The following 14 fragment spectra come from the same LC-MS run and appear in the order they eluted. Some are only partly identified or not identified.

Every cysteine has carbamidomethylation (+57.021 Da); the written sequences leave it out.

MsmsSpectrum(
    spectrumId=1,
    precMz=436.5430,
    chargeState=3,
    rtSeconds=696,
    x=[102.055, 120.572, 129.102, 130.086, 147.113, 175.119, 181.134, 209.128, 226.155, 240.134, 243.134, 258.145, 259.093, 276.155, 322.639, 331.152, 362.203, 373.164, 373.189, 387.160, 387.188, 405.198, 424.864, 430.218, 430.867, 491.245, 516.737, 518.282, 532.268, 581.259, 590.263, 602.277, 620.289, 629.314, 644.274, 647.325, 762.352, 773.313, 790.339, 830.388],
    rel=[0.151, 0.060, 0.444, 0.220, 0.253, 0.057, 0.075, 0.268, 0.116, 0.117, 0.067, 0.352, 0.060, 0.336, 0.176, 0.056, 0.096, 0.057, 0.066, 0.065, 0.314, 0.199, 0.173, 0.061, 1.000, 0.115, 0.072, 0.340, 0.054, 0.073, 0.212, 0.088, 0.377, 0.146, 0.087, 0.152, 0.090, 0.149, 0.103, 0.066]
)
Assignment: KKECDELEEK (high)
Precursor error: -0.2 ppm; Matched intensity: 74%; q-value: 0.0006; From protein: Mitotic chromosome and X-chromosome-associated protein mix-1 (mix-1, Q09591); Position in protein: 859-868; Taxon: Caenorhabditis elegans
Assignments:
| m/z | ion |
|---|---|
| 147.113 | y1 |
| 276.155 | y2 |
| 405.198 | y3 |
| 518.282 | y4 |
| 647.325 | y5 |
| 762.352 | y6 |
| 590.263 | y9^2+ |
| 129.102 | b2^2+ |
| 331.152 | b5^2+ |
| 790.339 | b6 |
| 516.737 | b8^2+ |
| 581.259 | b9^2+ |
| 130.086 | y1-NH3 |
| 258.145 | y2-H2O |
| 387.188 | y3-H2O |
| 629.314 | y5-H2O |
| 373.164 | y6-NH3^2+ |
| 644.274 | b5-NH3 |
| 322.639 | b5-NH3^2+ |
| 773.313 | b6-NH3 |
| 387.160 | b6-NH3^2+ |
| 430.867 | parent-NH3^3+ |
| 243.134 | internal EL |
| 259.093 | internal EE |
| 102.055 | imm E |

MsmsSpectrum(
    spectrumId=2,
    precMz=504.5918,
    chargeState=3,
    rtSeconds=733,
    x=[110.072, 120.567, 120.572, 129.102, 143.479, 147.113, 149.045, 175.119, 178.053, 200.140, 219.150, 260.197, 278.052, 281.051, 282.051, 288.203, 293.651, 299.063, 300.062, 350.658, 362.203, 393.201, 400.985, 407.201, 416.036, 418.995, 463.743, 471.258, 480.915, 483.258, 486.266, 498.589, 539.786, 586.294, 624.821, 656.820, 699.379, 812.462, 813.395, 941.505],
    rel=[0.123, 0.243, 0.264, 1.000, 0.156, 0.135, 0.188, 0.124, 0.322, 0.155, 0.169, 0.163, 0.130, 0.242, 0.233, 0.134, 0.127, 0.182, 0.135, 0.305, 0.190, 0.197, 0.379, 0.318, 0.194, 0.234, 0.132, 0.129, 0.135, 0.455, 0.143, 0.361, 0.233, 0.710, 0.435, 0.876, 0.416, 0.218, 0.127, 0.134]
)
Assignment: AKSM(+15.99)HELISHGGTK (high)
Precursor error: -1.7 ppm; Matched intensity: 64%; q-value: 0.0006; From protein: Mitotic chromosome and X-chromosome-associated protein mix-1 (mix-1, Q09591); Position in protein: 59-72; Taxon: Caenorhabditis elegans
Assignments:
| m/z | ion |
|---|---|
| 147.113 | y1 |
| 362.203 | y4 |
| 586.294 | y6 |
| 293.651 | y6^2+ |
| 699.379 | y7 |
| 812.462 | y8 |
| 941.505 | y9 |
| 471.258 | y9^2+ |
| 539.786 | y10^2+ |
| 656.820 | y12^2+ |
| 480.915 | y13^3+ |
| 200.140 | b2 |
| 350.658 | b6^2+ |
| 813.395 | b7 |
| 407.201 | b7^2+ |
| 463.743 | b8^2+ |
| 129.102 | y1-H2O |
| 624.821 | y12-CH4SO^2+ |
| 483.258 | parent-CH4SO^3+ |
| 498.589 | parent-H2O^3+ |
| 110.072 | imm H |

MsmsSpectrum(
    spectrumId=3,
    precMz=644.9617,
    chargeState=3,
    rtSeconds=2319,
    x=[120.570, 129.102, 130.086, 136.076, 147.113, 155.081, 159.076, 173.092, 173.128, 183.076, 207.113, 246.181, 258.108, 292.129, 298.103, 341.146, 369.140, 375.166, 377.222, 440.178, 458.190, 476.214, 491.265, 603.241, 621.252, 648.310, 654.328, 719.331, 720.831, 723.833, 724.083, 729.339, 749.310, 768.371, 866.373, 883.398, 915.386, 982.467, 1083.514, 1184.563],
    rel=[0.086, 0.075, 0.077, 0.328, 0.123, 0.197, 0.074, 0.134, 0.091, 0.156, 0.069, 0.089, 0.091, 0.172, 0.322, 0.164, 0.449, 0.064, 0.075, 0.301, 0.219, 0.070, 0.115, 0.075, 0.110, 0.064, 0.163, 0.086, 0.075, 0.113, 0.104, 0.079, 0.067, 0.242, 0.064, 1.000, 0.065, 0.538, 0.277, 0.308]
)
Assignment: EADAAYQTTVDNYNMVK (high)
Precursor error: +3.2 ppm; Matched intensity: 81%; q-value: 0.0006; From protein: Chromosome condensation protein dpy-27 (dpy-27, P48996); Position in protein: 1012-1028; Taxon: Caenorhabditis elegans
Assignments:
| m/z | ion |
|---|---|
| 147.113 | y1 |
| 246.181 | y2 |
| 377.222 | y3 |
| 491.265 | y4 |
| 654.328 | y5 |
| 768.371 | y6 |
| 883.398 | y7 |
| 982.467 | y8 |
| 1083.514 | y9 |
| 1184.563 | y10 |
| 458.190 | b5 |
| 621.252 | b6 |
| 749.310 | b7 |
| 129.102 | y1-H2O |
| 130.086 | y1-NH3 |
| 866.373 | y7-NH3 |
| 729.339 | y12-H2O^2+ |
| 183.076 | b2-H2O |
| 298.103 | b3-H2O |
| 369.140 | b4-H2O |
| 440.178 | b5-H2O |
| 603.241 | b6-H2O |
| 173.092 | a2 |
| 258.108 | internal ADA |
| 292.129 | internal YQ |
| 136.076 | imm Y |

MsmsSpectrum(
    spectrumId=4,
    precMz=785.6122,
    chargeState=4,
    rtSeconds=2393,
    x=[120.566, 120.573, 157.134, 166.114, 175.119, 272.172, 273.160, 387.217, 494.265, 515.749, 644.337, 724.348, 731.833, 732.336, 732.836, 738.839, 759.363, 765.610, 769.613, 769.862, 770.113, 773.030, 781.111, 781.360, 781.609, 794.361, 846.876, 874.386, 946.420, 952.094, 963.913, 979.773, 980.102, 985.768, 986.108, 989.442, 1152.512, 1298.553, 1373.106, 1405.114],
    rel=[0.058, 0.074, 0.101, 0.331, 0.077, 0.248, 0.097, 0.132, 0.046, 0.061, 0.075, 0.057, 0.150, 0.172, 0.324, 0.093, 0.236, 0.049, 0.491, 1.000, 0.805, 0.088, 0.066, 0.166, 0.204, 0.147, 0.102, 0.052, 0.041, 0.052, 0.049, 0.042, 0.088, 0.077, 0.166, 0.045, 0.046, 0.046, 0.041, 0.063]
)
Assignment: RALTSDDDRPYADTDSM(+15.99)PEVDLDVDRR (fairly high)
Precursor error: +1.2 ppm; Matched intensity: 70%; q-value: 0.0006; From protein: Chromosome condensation protein dpy-27 (dpy-27, P48996); Position in protein: 7-33; Taxon: Caenorhabditis elegans
Assignments:
| m/z | ion |
|---|---|
| 175.119 | y1 |
| 166.114 | y2^2+ |
| 273.160 | y4^2+ |
| 387.217 | y6^2+ |
| 494.265 | y8^2+ |
| 724.348 | y12^2+ |
| 794.361 | y20^3+ |
| 644.337 | b6 |
| 759.363 | b7 |
| 874.386 | b8 |
| 515.749 | b9^2+ |
| 738.839 | b13^2+ |
| 846.876 | b15^2+ |
| 963.913 | b17^2+ |
| 1405.114 | b25^2+ |
| 769.613 | parent-CH4SO^4+ |
| 781.111 | parent-H2O^4+ |
| 781.360 | parent-NH3^4+ |
| 769.862 | parent-CH4SO^4+ 13C |
| 770.113 | parent-CH4SO^4+ 13C2 |
| 781.609 | parent-NH3^4+ 13C |

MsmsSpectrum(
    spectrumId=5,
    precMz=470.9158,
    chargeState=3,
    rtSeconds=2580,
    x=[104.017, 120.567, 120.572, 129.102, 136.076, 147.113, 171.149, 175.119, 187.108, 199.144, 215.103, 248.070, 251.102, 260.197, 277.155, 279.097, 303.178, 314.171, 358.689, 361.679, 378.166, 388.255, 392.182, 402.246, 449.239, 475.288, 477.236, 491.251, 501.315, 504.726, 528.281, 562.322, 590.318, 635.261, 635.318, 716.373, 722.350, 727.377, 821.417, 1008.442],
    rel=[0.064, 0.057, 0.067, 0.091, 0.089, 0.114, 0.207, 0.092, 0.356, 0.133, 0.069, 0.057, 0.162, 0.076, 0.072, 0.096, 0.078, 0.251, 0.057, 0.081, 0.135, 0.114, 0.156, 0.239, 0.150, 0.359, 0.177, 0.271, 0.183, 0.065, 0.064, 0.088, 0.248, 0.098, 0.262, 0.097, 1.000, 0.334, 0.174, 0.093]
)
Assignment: VVDYLVSCSGALK (high)
Precursor error: +2.2 ppm; Matched intensity: 76%; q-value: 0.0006; From protein: Condensin complex subunit 1 (dpy-28, Q9U2M1); Position in protein: 109-121; Taxon: Caenorhabditis elegans
Assignments:
| m/z | ion |
|---|---|
| 147.113 | y1 |
| 260.197 | y2 |
| 388.255 | y4 |
| 475.288 | y5 |
| 635.318 | y6 |
| 722.350 | y7 |
| 361.679 | y7^2+ |
| 821.417 | y8 |
| 199.144 | b2 |
| 314.171 | b3 |
| 477.236 | b4 |
| 590.318 | b5 |
| 129.102 | y1-H2O |
| 171.149 | a2 |
| 449.239 | a4 |
| 562.322 | a5 |
| 187.108 | internal VS |
| 215.103 | internal VD |
| 248.070 | internal SC |
| 251.102 | internal DY-CO |
| 277.155 | internal YL |
| 279.097 | internal DY |
| 378.166 | internal VDY |
| 392.182 | internal DYL |
| 491.251 | internal VDYL |
| 136.076 | imm Y |

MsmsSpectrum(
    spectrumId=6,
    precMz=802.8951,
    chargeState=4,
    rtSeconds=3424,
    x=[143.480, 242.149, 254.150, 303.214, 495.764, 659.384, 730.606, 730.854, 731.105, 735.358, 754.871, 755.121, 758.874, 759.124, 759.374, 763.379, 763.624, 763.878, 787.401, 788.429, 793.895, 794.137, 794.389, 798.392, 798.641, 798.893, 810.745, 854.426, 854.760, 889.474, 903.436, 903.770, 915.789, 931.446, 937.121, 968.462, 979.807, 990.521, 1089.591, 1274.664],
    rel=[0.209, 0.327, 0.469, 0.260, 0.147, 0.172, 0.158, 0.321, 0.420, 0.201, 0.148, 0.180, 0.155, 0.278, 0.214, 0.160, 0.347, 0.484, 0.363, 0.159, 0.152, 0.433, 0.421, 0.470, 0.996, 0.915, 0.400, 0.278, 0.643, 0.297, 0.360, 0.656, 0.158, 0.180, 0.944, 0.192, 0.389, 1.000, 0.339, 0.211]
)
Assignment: GTLQTMM(+15.99)AENIRDNTELNAVTTELQDRK (low) or GTLQTM(+15.99)MAENIRDNTELNAVTTELQDRK (low)
From protein: Chromosome condensation protein dpy-27 (dpy-27, P48996); Position in protein: 534-561; Taxon: Caenorhabditis elegans
Assignments, assuming the first:
| m/z | ion |
|---|---|
| 303.214 | y2 |
| 659.384 | y5 |
| 788.429 | y6 |
| 889.474 | y7 |
| 990.521 | y8 |
| 495.764 | y8^2+ |
| 1089.591 | y9 |
| 1274.664 | y11 |
| 810.745 | y21^3+ |
| 903.436 | y23^3+ |
| 937.121 | y24^3+ |
| 979.807 | y25^3+ |
| 763.379 | y26^4+ |
| 254.150 | b3-H2O |
| 798.392 | parent-H2O^4+ |
| 798.641 | parent-NH3^4+ |
| 242.149 | internal LQ |
| 763.624 | y26^4+ 13C |
| 763.878 | y26^4+ 13C2 |
| 798.893 | parent-NH3^4+ 13C |
| 903.770 | y23^3+ 13C |

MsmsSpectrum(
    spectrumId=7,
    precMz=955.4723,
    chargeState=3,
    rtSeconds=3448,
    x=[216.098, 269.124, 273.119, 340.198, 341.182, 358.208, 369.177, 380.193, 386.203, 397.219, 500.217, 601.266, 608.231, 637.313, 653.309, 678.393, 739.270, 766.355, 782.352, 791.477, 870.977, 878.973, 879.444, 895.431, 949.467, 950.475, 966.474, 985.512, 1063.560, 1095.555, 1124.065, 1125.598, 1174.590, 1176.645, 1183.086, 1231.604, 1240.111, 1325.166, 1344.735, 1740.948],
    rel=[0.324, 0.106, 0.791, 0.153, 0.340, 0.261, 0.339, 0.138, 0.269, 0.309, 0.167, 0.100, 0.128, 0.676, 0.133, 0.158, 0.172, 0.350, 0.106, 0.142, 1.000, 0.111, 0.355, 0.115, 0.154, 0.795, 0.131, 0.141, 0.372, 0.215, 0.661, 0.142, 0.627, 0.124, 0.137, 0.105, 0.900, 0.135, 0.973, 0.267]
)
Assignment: TNGIMTGGYNDPGNKPALIALEPMYAR (high)
Precursor error: -1.6 ppm; Matched intensity: 85%; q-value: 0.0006; From protein: Mitotic chromosome and X-chromosome-associated protein mix-1 (mix-1, Q09591); Position in protein: 673-699; Taxon: Caenorhabditis elegans
Assignments:
| m/z | ion |
|---|---|
| 637.313 | y5 |
| 766.355 | y6 |
| 879.444 | y7 |
| 950.475 | y8 |
| 1063.560 | y9 |
| 1176.645 | y10 |
| 1344.735 | y12 |
| 1740.948 | y16 |
| 870.977 | y16^2+ |
| 985.512 | y18^2+ |
| 1095.555 | y20^2+ |
| 1124.065 | y21^2+ |
| 1174.590 | y22^2+ |
| 1240.111 | y23^2+ |
| 1325.166 | y25^2+ |
| 216.098 | b2 |
| 273.119 | b3 |
| 386.203 | b4 |
| 1231.604 | y23-NH3^2+ |
| 369.177 | b4-NH3 |
| 500.217 | b5-NH3 |
| 601.266 | b6-NH3 |
| 358.208 | a4 |
| 949.467 | parent-H2O^3+ |
| 269.124 | internal PGN |
| 340.198 | internal NKP |
| 397.219 | internal PGNK |

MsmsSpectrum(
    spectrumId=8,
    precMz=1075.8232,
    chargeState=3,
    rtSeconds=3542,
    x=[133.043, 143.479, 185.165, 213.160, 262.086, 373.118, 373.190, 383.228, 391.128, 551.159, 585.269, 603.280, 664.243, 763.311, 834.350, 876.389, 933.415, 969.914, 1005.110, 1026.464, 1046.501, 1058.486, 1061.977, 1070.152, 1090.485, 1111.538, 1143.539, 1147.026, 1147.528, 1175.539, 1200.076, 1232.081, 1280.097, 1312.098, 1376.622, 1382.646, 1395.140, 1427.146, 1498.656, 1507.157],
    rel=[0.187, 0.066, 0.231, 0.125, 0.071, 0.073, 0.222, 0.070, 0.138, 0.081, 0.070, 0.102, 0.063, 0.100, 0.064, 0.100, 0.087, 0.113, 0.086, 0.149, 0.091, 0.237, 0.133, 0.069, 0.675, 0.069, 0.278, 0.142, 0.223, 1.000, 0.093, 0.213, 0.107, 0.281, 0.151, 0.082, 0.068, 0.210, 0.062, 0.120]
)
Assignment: VLCTECIGIGAIYDYDQAENTLREM(+15.99)M(+15.99)K (fairly high)
Precursor error: -0.6 ppm; Matched intensity: 95%; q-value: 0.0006; From protein: Condensin complex subunit capg-1 (capg-1, G5EFJ4); Position in protein: 735-761; Taxon: Caenorhabditis elegans
Assignments:
| m/z | ion |
|---|---|
| 1382.646 | y11 |
| 969.914 | y15^2+ |
| 1026.464 | y16^2+ |
| 1061.977 | y17^2+ |
| 1090.485 | y18^2+ |
| 1147.026 | y19^2+ |
| 1175.539 | y20^2+ |
| 1232.081 | y21^2+ |
| 1312.098 | y22^2+ |
| 1376.622 | y23^2+ |
| 1427.146 | y24^2+ |
| 1507.157 | y25^2+ |
| 1005.110 | y25^3+ |
| 213.160 | b2 |
| 373.190 | b3 |
| 603.280 | b5 |
| 763.311 | b6 |
| 876.389 | b7 |
| 933.415 | b8 |
| 1046.501 | b9 |
| 1058.486 | y18-CH4SO^2+ |
| 1143.539 | y20-CH4SO^2+ |
| 1200.076 | y21-CH4SO^2+ |
| 1280.097 | y22-CH4SO^2+ |
| 1395.140 | y24-CH4SO^2+ |
| 1498.656 | y25-NH3^2+ |
| 585.269 | b5-H2O |
| 185.165 | a2 |
| 1070.152 | parent-NH3^3+ |
| 262.086 | internal CT |
| 373.118 | internal CTE-H2O |
| 391.128 | internal CTE |
| 551.159 | internal CTEC |
| 133.043 | imm C(cam) |
| 1147.528 | y19^2+ 13C |

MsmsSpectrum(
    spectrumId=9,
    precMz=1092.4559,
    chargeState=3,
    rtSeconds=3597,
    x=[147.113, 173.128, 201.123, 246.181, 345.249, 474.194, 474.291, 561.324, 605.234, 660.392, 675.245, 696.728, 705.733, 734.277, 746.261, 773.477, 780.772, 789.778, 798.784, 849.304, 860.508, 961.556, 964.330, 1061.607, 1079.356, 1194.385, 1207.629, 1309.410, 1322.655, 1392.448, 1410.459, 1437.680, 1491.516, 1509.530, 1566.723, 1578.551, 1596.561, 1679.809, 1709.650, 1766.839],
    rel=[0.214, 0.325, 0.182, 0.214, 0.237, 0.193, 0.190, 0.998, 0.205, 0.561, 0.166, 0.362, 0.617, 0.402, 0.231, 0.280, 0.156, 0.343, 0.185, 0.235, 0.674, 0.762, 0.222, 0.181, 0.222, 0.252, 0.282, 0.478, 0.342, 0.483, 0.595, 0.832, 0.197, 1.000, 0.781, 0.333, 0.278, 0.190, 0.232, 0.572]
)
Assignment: RSDDMEDDDDDTVSLEDDDMTSLVSEVVK (high)
Precursor error: -1.3 ppm; Matched intensity: 97%; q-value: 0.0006; From protein: Condensin complex subunit 1 (dpy-28, Q9U2M1); Position in protein: 610-638; Taxon: Caenorhabditis elegans
Assignments:
| m/z | ion |
|---|---|
| 147.113 | y1 |
| 246.181 | y2 |
| 345.249 | y3 |
| 173.128 | y3^2+ |
| 474.291 | y4 |
| 561.324 | y5 |
| 660.392 | y6 |
| 773.477 | y7 |
| 860.508 | y8 |
| 961.556 | y9 |
| 1207.629 | y11 |
| 1322.655 | y12 |
| 1437.680 | y13 |
| 1566.723 | y14 |
| 1679.809 | y15 |
| 1766.839 | y16 |
| 474.194 | b4 |
| 605.234 | b5 |
| 734.277 | b6 |
| 849.304 | b7 |
| 964.330 | b8 |
| 1079.356 | b9 |
| 1194.385 | b10 |
| 1309.410 | b11 |
| 1410.459 | b12 |
| 705.733 | b12^2+ |
| 1509.530 | b13 |
| 1596.561 | b14 |
| 798.784 | b14^2+ |
| 1709.650 | b15 |
| 1392.448 | b12-H2O |
| 696.728 | b12-H2O^2+ |
| 1491.516 | b13-H2O |
| 746.261 | b13-H2O^2+ |
| 1578.551 | b14-H2O |
| 789.778 | b14-H2O^2+ |
| 201.123 | internal TV |

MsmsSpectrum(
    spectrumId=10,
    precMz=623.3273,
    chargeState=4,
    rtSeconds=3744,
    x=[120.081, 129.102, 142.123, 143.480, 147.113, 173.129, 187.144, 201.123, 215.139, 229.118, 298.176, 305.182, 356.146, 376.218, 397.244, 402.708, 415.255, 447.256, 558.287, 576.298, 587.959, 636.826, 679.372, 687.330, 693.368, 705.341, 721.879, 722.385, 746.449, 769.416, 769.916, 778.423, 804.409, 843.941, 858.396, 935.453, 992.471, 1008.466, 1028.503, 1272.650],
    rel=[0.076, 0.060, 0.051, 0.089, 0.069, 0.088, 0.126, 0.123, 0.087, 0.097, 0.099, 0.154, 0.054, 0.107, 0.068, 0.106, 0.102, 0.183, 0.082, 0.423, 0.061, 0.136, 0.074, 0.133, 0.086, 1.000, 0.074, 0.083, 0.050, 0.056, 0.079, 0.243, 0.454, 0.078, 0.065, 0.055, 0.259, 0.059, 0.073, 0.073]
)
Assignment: ITTVLNM(+15.99)KPEEILGMVEEAAGTK (high)
Precursor error: +1.8 ppm; Matched intensity: 86%; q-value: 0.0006; From protein: Mitotic chromosome and X-chromosome-associated protein mix-1 (mix-1, Q09591); Position in protein: 151-173; Taxon: Caenorhabditis elegans
Assignments:
| m/z | ion |
|---|---|
| 147.113 | y1 |
| 305.182 | y3 |
| 376.218 | y4 |
| 447.256 | y5 |
| 576.298 | y6 |
| 705.341 | y7 |
| 804.409 | y8 |
| 402.708 | y8^2+ |
| 935.453 | y9 |
| 992.471 | y10 |
| 215.139 | b2 |
| 415.255 | b4 |
| 1272.650 | b11 |
| 636.826 | b11^2+ |
| 693.368 | b12^2+ |
| 778.423 | b14^2+ |
| 843.941 | b15^2+ |
| 129.102 | y1-H2O |
| 558.287 | y6-H2O |
| 687.330 | y7-H2O |
| 298.176 | b3-H2O |
| 397.244 | b4-H2O |
| 769.416 | b14-H2O^2+ |
| 769.916 | b14-NH3^2+ |
| 187.144 | a2 |
| 173.129 | internal TV-CO |
| 201.123 | internal TV |
| 229.118 | internal VE |
| 356.146 | internal PEE |

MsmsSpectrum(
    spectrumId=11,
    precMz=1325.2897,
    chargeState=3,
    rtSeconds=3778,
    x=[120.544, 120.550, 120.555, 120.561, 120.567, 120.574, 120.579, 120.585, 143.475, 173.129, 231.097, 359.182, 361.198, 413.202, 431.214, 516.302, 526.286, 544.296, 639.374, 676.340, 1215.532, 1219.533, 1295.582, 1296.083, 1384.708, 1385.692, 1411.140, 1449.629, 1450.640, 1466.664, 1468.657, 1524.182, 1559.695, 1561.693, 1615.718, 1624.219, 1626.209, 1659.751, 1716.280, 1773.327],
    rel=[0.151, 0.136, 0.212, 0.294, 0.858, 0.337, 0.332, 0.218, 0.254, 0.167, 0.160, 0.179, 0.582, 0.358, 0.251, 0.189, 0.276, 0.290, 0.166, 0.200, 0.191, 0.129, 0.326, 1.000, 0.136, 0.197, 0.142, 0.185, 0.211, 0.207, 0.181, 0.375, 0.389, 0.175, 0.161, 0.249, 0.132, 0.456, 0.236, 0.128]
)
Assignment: SITEIIAEADNNIPSEQIDKDIDSFSSYSDISDWR (low)
Assignments:
| m/z | ion |
|---|---|
| 361.198 | y2 |
| 676.340 | y5 |
| 1215.532 | y10 |
| 1449.629 | y12 |
| 1295.582 | y22^2+ |
| 431.214 | b4 |
| 544.296 | b5 |
| 1384.708 | b13 |
| 413.202 | b4-H2O |
| 526.286 | b5-H2O |
| 639.374 | b6-H2O |
| 173.129 | a2 |
| 516.302 | a5 |
| 1450.640 | y12 13C |

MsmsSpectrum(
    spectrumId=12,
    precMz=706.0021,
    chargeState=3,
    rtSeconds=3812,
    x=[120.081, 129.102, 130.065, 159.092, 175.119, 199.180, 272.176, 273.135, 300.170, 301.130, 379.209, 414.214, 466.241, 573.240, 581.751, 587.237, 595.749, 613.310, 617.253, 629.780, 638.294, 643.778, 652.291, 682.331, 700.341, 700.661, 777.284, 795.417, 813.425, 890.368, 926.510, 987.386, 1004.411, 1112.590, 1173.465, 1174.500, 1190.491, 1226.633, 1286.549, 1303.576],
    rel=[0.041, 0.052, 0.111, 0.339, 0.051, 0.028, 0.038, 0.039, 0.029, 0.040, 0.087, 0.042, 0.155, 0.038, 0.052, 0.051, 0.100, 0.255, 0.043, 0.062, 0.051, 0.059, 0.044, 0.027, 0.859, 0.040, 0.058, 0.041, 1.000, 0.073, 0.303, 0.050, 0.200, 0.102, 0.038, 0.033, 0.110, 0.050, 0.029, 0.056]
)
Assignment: GNKDSDCLNWLLSFSGFR (high)
Precursor error: +0.0 ppm; Matched intensity: 90%; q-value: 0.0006; From protein: Condensin complex subunit dpy-26 (dpy-26, G5EGE9); Position in protein: 882-899; Taxon: Caenorhabditis elegans
Assignments:
| m/z | ion |
|---|---|
| 175.119 | y1 |
| 379.209 | y3 |
| 466.241 | y4 |
| 613.310 | y5 |
| 700.341 | y6 |
| 813.425 | y7 |
| 926.510 | y8 |
| 1112.590 | y9 |
| 1226.633 | y10 |
| 300.170 | b3 |
| 617.253 | b6 |
| 777.284 | b7 |
| 890.368 | b8 |
| 1004.411 | b9 |
| 1190.491 | b10 |
| 595.749 | b10^2+ |
| 1303.576 | b11 |
| 652.291 | b11^2+ |
| 682.331 | y6-H2O |
| 795.417 | y7-H2O |
| 987.386 | b9-NH3 |
| 1173.465 | b10-NH3 |
| 587.237 | b10-NH3^2+ |
| 1286.549 | b11-NH3 |
| 643.778 | b11-NH3^2+ |
| 273.135 | internal NW-CO |
| 301.130 | internal NW |
| 414.214 | internal LNW |
| 120.081 | imm F |
| 159.092 | imm W |

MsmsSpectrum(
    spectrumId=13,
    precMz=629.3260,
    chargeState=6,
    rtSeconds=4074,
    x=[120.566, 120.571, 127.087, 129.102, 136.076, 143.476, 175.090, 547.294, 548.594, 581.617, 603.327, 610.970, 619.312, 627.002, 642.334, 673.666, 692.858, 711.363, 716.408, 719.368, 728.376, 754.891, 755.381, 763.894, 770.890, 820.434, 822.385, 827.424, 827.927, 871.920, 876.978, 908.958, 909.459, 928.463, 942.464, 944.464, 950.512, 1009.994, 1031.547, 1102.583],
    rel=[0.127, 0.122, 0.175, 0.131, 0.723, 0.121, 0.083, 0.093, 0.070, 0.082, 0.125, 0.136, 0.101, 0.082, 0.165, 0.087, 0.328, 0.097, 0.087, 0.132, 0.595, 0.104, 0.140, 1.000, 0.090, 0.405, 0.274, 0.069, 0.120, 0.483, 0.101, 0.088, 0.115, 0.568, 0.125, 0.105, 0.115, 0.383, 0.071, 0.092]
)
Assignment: AMNGVTEKDRPSVEEVIYLLAATELVHVDSDKNK (fairly high)
Precursor error: -1.9 ppm; Matched intensity: 77%; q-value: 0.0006; From protein: Condensin complex subunit 1 (dpy-28, Q9U2M1); Position in protein: 788-821; Taxon: Caenorhabditis elegans
Assignments:
| m/z | ion |
|---|---|
| 942.464 | y8 |
| 642.334 | y11^2+ |
| 692.858 | y12^2+ |
| 728.376 | y13^2+ |
| 763.894 | y14^2+ |
| 820.434 | y15^2+ |
| 547.294 | y15^3+ |
| 876.978 | y16^2+ |
| 822.385 | b15^2+ |
| 548.594 | b15^3+ |
| 871.920 | b16^2+ |
| 581.617 | b16^3+ |
| 928.463 | b17^2+ |
| 619.312 | b17^3+ |
| 1009.994 | b18^2+ |
| 673.666 | b18^3+ |
| 711.363 | b19^3+ |
| 129.102 | y1-H2O |
| 719.368 | y13-H2O^2+ |
| 754.891 | y14-H2O^2+ |
| 755.381 | y14-NH3^2+ |
| 175.090 | a2 |
| 136.076 | imm Y |

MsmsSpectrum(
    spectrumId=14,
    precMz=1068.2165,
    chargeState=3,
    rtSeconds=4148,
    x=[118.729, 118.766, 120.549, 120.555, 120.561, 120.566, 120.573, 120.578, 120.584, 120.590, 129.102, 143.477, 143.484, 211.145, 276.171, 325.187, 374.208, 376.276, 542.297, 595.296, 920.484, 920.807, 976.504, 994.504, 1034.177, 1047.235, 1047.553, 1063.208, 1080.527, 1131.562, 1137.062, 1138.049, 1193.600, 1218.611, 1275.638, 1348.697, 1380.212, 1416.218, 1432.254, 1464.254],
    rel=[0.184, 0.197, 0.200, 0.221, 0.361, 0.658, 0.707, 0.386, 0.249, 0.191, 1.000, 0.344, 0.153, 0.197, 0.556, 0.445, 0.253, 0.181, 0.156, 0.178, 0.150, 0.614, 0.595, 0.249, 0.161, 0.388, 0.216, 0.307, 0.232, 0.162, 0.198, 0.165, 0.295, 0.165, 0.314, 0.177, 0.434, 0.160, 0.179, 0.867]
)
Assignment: FKPAPLYILDEVDAALDLSHTANIGM(+15.99)MIK (low) or FKPAPLYILDEVDAALDLSHTANIGMM(+15.99)IK (low)
From protein: Mitotic chromosome and X-chromosome-associated protein mix-1 (mix-1, Q09591); Position in protein: 1119-1147; Taxon: Caenorhabditis elegans
Assignments, assuming the first:
| m/z | ion |
|---|---|
| 595.296 | y5 |
| 994.504 | y9 |
| 1131.562 | y10 |
| 1218.611 | y11 |
| 1080.527 | y20^2+ |
| 1137.062 | y21^2+ |
| 1193.600 | y22^2+ |
| 1380.212 | y25^2+ |
| 1464.254 | y27^2+ |
| 276.171 | b2 |
| 129.102 | y1-H2O |
| 374.208 | y3-NH3 |
| 976.504 | y9-H2O |
| 1432.254 | y27-CH4SO^2+ |
| 542.297 | internal PAPLY |

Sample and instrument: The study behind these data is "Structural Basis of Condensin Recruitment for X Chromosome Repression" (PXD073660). Sample origin: Caenorhabditis elegans. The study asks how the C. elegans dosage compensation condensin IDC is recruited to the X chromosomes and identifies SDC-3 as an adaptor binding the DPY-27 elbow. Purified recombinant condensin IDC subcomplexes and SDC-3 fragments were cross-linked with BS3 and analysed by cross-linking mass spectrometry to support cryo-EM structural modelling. Proteins were proteolysed with trypsin. The mass spectrometer used for acquisition was Orbitrap Ascend.